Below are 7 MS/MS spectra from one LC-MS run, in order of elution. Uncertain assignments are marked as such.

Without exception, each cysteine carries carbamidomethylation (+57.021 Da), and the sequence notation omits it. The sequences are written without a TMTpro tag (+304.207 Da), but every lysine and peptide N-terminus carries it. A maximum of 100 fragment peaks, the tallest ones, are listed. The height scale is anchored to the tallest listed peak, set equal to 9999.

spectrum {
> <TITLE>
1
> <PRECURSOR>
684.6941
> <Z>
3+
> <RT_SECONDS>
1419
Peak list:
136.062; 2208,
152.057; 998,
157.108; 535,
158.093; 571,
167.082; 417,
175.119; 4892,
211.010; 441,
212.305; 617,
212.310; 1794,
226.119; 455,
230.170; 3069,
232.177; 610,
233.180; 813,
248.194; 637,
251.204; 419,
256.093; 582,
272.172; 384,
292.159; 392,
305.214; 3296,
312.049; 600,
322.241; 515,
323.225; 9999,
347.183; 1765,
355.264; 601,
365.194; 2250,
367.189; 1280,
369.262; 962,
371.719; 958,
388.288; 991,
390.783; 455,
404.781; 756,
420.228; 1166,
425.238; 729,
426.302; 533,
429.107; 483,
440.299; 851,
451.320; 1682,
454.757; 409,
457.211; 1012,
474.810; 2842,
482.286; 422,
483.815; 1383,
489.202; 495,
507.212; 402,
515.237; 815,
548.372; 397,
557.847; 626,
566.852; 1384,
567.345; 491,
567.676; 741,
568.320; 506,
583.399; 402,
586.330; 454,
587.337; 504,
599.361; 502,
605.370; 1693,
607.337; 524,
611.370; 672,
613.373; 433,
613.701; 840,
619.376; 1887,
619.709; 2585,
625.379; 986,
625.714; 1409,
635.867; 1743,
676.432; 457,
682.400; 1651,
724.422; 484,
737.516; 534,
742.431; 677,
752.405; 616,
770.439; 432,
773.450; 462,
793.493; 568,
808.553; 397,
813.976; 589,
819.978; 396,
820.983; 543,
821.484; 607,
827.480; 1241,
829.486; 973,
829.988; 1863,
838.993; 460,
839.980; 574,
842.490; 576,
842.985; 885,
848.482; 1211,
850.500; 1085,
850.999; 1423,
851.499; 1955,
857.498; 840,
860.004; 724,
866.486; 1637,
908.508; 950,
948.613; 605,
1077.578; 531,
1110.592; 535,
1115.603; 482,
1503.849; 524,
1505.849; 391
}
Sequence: KAAS[+79.9663]PS[+79.9663]PQSVRR
Est. probability: 0.90
Other candidates: KAAS[+79.9663]PSPQS[+79.9663]VRR (prob. 0.05)
Same sequence; the site is what is uncertain.
Fragment matches (best match): {"157.108": "y1-H2O", "158.093": "y1-NH3", "175.119": "y1", "305.214": "whole tag", "369.262": "b1++", "371.719": "y6++", "404.781": "b2++", "440.299": "b3++", "454.757": "y8-H3PO4++", "474.810": "b4-H3PO4++", "724.422": "y6-H2O", "737.516": "b1", "742.431": "y6", "808.553": "b2", "908.508": "y8-H3PO4", "948.613": "b4-H3PO4"}

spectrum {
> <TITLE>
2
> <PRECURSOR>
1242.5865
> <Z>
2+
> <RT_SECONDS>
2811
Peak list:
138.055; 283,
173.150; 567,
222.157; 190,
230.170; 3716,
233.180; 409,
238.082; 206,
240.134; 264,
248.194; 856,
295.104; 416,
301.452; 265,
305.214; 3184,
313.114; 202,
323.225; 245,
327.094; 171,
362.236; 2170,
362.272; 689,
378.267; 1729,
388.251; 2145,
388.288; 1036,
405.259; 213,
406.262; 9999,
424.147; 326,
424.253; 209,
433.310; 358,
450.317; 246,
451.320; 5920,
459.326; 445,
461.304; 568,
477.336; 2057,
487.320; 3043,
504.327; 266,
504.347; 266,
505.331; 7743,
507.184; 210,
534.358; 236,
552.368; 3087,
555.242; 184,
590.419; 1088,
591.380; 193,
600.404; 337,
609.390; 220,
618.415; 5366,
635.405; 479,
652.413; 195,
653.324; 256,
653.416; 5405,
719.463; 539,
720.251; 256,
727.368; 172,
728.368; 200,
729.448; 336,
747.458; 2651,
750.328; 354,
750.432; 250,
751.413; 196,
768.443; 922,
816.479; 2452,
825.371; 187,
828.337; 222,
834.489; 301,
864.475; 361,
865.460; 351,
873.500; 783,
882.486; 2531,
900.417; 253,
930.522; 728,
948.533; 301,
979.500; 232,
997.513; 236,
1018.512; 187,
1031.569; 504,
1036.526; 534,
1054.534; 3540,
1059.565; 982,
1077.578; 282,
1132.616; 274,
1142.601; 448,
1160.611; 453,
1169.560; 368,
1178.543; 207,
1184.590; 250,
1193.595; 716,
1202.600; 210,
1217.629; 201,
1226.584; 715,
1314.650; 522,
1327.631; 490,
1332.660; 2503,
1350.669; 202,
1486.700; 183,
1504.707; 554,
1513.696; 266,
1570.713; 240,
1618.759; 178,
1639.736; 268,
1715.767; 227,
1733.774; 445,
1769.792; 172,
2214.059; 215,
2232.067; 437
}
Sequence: TVLES[+79.9663]GGETGDGDNDTTK
Est. probability: 0.98
Other candidates: nothing close
Fragment matches: {"305.214": "whole tag", "378.267": "a1", "406.262": "b1", "433.310": "y1-H2O", "451.320": "y1", "477.336": "a2", "487.320": "b2-H2O", "505.331": "b2", "534.358": "y2-H2O", "552.368": "y2", "590.419": "a3", "600.404": "b3-H2O", "618.415": "b3", "635.405": "y3-H2O", "653.416": "y3", "719.463": "a4", "729.448": "b4-H2O", "747.458": "b4", "750.432": "y4-H2O", "751.413": "y4-NH3", "768.443": "y4", "816.479": "b5-H3PO4", "864.475": "y5-H2O", "865.460": "y5-NH3", "873.500": "b6-H3PO4", "882.486": "y5", "930.522": "b7-H3PO4", "979.500": "y6-H2O", "997.513": "y6", "1036.526": "y7-H2O", "1054.534": "y7", "1059.565": "b8-H3PO4", "1160.611": "b9-H3PO4", "1169.560": "y8", "1193.595": "precursor-H3PO4++", "1217.629": "b10-H3PO4", "1226.584": "y9", "1327.631": "y10", "1332.660": "b11-H3PO4", "1504.707": "b13-H3PO4", "1513.696": "y12", "1570.713": "y13", "1618.759": "b14-H3PO4", "1639.736": "y14-H3PO4", "1733.774": "b15-H3PO4"}

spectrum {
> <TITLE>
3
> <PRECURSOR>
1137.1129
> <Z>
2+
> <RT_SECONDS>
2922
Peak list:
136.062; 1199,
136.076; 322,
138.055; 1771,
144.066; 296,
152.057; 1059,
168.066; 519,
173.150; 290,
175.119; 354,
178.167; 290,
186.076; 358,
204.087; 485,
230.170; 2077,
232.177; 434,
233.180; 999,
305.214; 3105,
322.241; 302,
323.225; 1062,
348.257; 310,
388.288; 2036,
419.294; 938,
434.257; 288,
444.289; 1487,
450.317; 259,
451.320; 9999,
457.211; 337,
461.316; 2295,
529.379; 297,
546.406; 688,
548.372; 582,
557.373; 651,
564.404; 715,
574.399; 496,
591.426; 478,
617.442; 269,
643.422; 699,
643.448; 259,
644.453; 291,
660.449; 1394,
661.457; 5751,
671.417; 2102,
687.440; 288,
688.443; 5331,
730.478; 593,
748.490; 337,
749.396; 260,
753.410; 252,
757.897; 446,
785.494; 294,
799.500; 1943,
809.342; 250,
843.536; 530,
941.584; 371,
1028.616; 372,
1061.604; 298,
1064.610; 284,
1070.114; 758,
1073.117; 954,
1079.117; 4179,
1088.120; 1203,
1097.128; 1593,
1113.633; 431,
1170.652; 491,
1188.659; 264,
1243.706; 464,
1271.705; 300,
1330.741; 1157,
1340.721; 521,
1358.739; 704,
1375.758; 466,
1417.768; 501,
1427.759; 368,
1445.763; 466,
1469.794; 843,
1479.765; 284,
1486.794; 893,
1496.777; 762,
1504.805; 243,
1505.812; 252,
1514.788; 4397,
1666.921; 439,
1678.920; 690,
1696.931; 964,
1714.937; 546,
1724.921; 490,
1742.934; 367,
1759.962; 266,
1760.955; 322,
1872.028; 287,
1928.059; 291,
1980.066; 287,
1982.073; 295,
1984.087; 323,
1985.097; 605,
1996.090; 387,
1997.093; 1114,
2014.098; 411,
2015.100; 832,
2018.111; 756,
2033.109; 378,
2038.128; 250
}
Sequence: RINPPSSGGTSSS[+79.9663]PIK
Est. probability: 0.98
Other candidates: nothing close
Fragment matches: {"305.214": "whole tag", "451.320": "y1", "461.316": "b1", "546.406": "a2", "557.373": "b2-NH3", "564.404": "y2", "574.399": "b2", "643.448": "y3-H2O", "660.449": "a3", "661.457": "y3", "671.417": "b3-NH3", "688.443": "b3", "730.478": "y4-H3PO4", "757.897": "b13-H3PO4++", "785.494": "b4", "1088.120": "precursor-H3PO4++", "1113.633": "b8", "1170.652": "b9", "1243.706": "a10", "1271.705": "b10", "1330.741": "a11", "1340.721": "b11-H2O", "1358.739": "b11", "1417.768": "a12", "1427.759": "b12-H2O", "1445.763": "b12", "1514.788": "b13-H3PO4", "1714.937": "y15-H3PO4", "1724.921": "b15-H3PO4"}

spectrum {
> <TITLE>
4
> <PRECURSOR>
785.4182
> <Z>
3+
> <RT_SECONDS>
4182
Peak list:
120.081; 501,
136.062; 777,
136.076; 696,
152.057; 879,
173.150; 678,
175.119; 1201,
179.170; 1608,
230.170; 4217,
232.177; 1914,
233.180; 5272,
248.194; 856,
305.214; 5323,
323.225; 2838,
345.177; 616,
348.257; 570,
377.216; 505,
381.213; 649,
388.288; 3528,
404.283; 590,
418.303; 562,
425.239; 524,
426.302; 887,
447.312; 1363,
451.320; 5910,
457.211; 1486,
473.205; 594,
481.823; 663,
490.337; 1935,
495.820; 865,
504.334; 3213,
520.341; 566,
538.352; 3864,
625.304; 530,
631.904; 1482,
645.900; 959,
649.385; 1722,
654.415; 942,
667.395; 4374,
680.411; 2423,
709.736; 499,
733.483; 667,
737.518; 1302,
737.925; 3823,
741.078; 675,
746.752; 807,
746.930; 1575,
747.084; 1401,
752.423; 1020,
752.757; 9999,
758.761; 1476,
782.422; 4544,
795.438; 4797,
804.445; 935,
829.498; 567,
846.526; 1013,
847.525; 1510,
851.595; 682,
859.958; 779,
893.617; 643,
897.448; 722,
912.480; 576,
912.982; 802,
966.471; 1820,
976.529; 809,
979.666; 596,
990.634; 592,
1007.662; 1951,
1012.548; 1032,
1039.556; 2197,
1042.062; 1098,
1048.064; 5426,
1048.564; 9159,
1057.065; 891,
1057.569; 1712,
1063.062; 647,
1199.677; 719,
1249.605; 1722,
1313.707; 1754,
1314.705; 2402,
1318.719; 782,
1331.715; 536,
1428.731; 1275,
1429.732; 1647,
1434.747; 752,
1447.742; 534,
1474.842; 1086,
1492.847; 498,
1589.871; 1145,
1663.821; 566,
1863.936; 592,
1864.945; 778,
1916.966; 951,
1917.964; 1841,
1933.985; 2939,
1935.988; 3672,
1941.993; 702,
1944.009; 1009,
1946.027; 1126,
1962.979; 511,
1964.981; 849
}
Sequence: KRNPWS[+79.9663]DDESK
Est. probability: 0.99
Other candidates: nothing close
Fragment matches: {"305.214": "whole tag", "447.312": "b2++", "451.320": "y1", "495.820": "b3-NH3++", "504.334": "b3++", "520.341": "y2-H2O", "538.352": "y2", "625.304": "y8-H3PO4++", "645.900": "b5++", "649.385": "y3-H2O", "667.395": "y3", "680.411": "b6-H3PO4++", "737.518": "b1", "737.925": "b7-H3PO4++", "752.757": "precursor-H3PO4+++", "782.422": "y4", "795.438": "b8-H3PO4++", "859.958": "b9-H3PO4++", "893.617": "b2", "897.448": "y5", "966.471": "y6-H3PO4", "979.666": "a3", "990.634": "b3-NH3", "1007.662": "b3", "1249.605": "y8-H3PO4", "1474.842": "b7-H3PO4", "1589.871": "b8-H3PO4"}

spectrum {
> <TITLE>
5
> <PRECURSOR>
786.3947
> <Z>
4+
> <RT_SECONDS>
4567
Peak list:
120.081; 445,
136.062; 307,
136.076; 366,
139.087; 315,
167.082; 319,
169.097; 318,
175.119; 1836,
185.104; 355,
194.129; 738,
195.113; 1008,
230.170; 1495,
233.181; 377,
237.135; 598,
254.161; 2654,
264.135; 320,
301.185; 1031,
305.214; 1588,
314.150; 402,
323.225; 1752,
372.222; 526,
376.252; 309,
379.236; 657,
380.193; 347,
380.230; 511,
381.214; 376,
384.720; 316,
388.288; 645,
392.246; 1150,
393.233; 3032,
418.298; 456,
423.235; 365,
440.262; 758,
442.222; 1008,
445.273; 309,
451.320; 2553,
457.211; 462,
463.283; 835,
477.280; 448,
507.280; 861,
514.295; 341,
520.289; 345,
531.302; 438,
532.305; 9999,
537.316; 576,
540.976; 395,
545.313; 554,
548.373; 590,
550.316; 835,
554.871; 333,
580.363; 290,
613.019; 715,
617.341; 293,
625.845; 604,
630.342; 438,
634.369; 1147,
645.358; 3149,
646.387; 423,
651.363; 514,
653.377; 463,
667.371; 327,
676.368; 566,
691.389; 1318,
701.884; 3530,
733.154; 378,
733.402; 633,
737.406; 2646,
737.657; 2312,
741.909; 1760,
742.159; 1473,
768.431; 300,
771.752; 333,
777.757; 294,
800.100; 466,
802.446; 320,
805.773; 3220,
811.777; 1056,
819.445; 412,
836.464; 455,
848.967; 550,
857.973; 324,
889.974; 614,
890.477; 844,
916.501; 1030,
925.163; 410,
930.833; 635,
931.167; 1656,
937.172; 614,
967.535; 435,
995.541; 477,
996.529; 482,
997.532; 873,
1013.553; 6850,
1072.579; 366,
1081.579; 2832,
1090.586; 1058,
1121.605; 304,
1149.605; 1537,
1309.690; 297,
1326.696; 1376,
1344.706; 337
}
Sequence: SAS[+79.9663]PRPAPAETLRPFS[+79.9663]PPQGPPPPAR
Est. probability: 0.98
Other candidates: nothing close
Fragment matches: {"120.081": "imm(F)", "169.097": "internal PA", "175.119": "y1", "195.113": "internal PP", "254.161": "internal PR", "305.214": "whole tag", "380.193": "internal PPQG", "392.246": "b1", "393.233": "b5-H3PO4++", "423.235": "y4-NH3", "440.262": "y4", "442.222": "b5++", "445.273": "b2-H2O", "463.283": "b2", "477.280": "b7-H3PO4++", "507.280": "y10++", "520.289": "y5-NH3", "532.305": "b3-H3PO4", "537.316": "y5", "617.341": "y6-NH3", "625.845": "b10-H3PO4++", "634.369": "y6", "676.368": "b11-H3PO4++", "691.389": "y7", "741.909": "y14-H3PO4++", "819.445": "y8", "848.967": "y16-H3PO4++", "916.501": "y9", "996.529": "y10-NH3", "997.532": "y19-H3PO4++", "1013.553": "y10", "1081.579": "y21-H3PO4++", "1326.696": "y13-H3PO4"}

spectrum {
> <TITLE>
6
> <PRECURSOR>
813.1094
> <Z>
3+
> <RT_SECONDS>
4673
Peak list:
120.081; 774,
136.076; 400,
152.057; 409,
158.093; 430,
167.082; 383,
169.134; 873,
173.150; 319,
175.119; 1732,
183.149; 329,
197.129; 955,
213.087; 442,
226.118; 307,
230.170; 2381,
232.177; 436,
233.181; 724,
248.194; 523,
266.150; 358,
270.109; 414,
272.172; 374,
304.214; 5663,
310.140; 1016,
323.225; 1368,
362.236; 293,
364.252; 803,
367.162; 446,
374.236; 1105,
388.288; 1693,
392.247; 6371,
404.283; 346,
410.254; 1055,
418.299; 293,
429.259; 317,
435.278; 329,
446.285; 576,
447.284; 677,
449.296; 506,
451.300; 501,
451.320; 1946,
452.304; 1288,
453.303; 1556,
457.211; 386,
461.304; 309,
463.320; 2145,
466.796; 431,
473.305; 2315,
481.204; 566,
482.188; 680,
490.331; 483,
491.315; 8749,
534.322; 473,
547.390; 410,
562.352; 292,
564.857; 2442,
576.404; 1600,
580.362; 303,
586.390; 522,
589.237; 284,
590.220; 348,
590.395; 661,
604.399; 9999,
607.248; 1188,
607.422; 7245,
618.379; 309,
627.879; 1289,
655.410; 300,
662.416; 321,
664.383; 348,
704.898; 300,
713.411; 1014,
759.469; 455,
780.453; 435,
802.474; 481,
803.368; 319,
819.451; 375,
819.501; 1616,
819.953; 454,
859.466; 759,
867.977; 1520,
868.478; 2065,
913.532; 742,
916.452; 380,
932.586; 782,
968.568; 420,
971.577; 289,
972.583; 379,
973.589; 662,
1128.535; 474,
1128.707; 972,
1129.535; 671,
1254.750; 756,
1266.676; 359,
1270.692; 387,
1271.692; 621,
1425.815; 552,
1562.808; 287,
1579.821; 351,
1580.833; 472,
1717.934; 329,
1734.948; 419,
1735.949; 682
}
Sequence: unidentified

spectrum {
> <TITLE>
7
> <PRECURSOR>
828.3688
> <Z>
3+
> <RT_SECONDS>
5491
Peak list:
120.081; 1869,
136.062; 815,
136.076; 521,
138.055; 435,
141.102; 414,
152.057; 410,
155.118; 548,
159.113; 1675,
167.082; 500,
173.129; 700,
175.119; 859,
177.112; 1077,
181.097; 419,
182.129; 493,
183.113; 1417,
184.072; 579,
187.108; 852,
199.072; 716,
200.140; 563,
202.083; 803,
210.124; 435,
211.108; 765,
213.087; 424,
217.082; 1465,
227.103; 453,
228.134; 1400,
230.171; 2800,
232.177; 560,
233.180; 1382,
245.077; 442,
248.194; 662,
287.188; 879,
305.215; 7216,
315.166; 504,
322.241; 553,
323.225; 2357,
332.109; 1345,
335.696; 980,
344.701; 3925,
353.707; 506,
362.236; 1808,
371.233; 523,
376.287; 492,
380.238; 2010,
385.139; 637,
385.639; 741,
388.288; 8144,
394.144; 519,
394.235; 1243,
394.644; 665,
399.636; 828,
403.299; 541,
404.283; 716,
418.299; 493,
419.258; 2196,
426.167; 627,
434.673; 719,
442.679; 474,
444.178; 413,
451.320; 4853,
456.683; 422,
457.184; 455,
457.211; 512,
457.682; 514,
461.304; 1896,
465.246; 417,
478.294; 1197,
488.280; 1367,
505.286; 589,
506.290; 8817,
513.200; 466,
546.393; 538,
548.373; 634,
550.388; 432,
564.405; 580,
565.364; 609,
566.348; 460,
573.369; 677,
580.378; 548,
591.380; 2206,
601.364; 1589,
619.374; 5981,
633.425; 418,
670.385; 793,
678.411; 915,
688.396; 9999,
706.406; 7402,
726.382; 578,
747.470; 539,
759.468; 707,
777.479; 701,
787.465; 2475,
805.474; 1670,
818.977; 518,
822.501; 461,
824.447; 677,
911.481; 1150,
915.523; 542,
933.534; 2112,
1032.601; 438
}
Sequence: not identified

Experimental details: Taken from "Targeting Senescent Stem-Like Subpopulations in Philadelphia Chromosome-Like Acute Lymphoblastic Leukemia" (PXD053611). Sample: Mus musculus. Recorded for this sample: run type: fraction series; material: leukemia cells from xenograft; health: CRLF2-rearranged Ph-like B-cell acute lymphoblastic leukemia; treatment: ruxolitinib in vivo; extract: TiO2 phosphopeptide enrichment; mixed channels: ruxolitinib 0, 3, 7, 28, 56 days in two xenograft models; fraction: 19. The proteins underwent trypsin digestion. Spectra were recorded on Q Exactive HF using HCD fragmentation.